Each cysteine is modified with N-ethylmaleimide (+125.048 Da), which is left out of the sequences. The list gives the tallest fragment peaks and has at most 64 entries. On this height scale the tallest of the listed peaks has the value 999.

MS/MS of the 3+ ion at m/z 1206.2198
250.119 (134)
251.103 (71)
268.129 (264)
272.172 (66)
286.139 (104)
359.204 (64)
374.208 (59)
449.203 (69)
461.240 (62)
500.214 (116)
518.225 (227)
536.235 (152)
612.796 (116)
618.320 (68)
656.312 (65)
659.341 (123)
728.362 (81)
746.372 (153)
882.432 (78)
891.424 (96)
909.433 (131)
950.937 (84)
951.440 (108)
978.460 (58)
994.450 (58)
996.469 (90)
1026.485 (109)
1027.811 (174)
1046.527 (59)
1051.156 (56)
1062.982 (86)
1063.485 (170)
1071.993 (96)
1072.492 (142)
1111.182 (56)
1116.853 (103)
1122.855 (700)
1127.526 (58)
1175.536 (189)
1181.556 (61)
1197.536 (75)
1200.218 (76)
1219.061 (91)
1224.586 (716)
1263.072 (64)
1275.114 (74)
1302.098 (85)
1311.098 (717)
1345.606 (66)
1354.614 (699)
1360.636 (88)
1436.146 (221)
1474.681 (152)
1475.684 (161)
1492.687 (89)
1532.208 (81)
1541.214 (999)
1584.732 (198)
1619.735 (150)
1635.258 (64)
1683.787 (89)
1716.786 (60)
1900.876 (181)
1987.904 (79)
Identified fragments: 251.103 is b2, 268.129 is internal-SPT-H2O, 272.172 is y2, 286.139 is internal-SPT, 359.204 is y3, 374.208 is internal-PLY, 449.203 is b4, 461.240 is internal-SPLY, 518.225 is b5-H2O, 536.235 is b5, 612.796 is y12^2+, 618.320 is y6, 656.312 is y13^2+, 659.341 is internal-PTSPLY, 728.362 is b7-H2O, 746.372 is b7, 882.432 is y8, 891.424 is b8-H2O, 909.433 is b8, 950.937 is b18^2+, 951.440 is b18^2+ isotope, 978.460 is b9-H2O, 994.450 is y19^2+, 996.469 is b9, 1026.485 is y10, 1062.982 is y20^2+, 1063.485 is b20-NH3^2+, 1071.993 is b20^2+, 1072.492 is b20^2+ isotope, 1122.855 is y32^3+, 1127.526 is y11, 1175.536 is y22^2+, 1200.218 is p-H2O^3+, 1219.061 is y23^2+, 1224.586 is y12, 1302.098 is y25-H2O^2+, 1311.098 is y25^2+, 1345.606 is y26-H2O^2+, 1354.614 is y26^2+, 1436.146 is y27^2+, 1474.681 is y14, 1475.684 is y14 isotope, 1492.687 is b14, 1532.208 is y29-H2O^2+, 1541.214 is y29^2+, 1584.732 is y30^2+, 1635.258 is y31^2+, 1683.787 is y32^2+, 1716.786 is b16, 1900.876 is b18, 1987.904 is y19
Interpretation: YSPTSPLYSPSSPQHSPSNQYSPTGSTYSATSPR, 0.99
PTMs: none | Calculated mass: 3615.6390 Da | Mass error: -0.4 ppm | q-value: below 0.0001 | Measured neutral mass: 3615.638 Da | Order not fixed by the main ion series: Y1-S2, P6-L7, P10-S11, P13-Q14, P17-S18, N19-Q20, G25-S26, T27-Y28, S29-T31, P33-R34

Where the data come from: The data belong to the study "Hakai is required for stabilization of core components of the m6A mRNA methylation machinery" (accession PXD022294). The sample was sourced from Drosophila melanogaster. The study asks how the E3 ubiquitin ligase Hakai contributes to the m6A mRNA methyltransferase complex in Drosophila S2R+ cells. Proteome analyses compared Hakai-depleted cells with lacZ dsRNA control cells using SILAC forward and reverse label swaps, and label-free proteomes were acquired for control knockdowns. Conditions of this sample: strain: S2R+; material: cells; genotype: control knockdown (lacZ dsRNA). Proteolysis was carried out with trypsin. Spectra were acquired by HCD fragmentation; the instrument was Q Exactive Plus.